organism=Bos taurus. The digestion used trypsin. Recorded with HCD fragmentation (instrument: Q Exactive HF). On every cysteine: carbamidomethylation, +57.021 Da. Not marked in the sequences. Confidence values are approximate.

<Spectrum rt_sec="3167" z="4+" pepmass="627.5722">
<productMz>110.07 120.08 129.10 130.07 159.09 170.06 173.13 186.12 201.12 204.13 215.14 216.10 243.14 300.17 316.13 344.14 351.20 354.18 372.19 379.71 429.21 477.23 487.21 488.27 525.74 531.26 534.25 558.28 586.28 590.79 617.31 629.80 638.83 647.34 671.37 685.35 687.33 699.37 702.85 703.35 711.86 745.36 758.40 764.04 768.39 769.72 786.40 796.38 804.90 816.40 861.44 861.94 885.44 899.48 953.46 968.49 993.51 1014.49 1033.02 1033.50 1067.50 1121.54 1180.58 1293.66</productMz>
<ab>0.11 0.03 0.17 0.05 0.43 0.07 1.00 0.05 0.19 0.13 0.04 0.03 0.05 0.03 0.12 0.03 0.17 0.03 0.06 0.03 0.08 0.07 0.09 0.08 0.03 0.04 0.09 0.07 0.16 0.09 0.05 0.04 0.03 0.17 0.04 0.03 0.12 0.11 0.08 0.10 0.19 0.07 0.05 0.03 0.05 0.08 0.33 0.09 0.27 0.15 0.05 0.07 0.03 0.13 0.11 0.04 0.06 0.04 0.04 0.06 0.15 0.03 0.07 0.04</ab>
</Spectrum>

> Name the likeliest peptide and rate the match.
TVGGKEDVIWELLNHAQEHFGK
Assignment confidence: 99%

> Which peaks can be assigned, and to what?
mz,ion
204.13,y(2)
351.20,y(3)
488.27,y(4)
617.31,y(5)
745.36,y(6)
816.40,y(7)
953.46,y(8)
477.23,y(8) 2+
1067.50,y(9)
534.25,y(9) 2+
1180.58,y(10)
590.79,y(10) 2+
1293.66,y(11)
647.34,y(11) 2+
711.86,y(12) 2+
804.90,y(13) 2+
861.44,y(14) 2+
968.49,y(16) 2+
769.72,y(20) 3+
201.12,b(2)
687.33,b(7)
786.40,b(8)
899.48,b(9)
129.10,y(1)-H2O
186.12,y(2)-H2O
525.74,y(9)-NH3 2+
638.83,y(11)-NH3 2+
702.85,y(12)-H2O 2+
703.35,y(12)-NH3 2+
796.38,y(13)-NH3 2+
768.39,b(8)-H2O
173.13,a(2)
243.14,internal GGK
300.17,internal IW
316.13,internal WE
372.19,internal GGKE
429.21,internal IWE
110.07,immonium H
120.08,immonium F
159.09,immonium W
861.94,y(14) 2+ M+1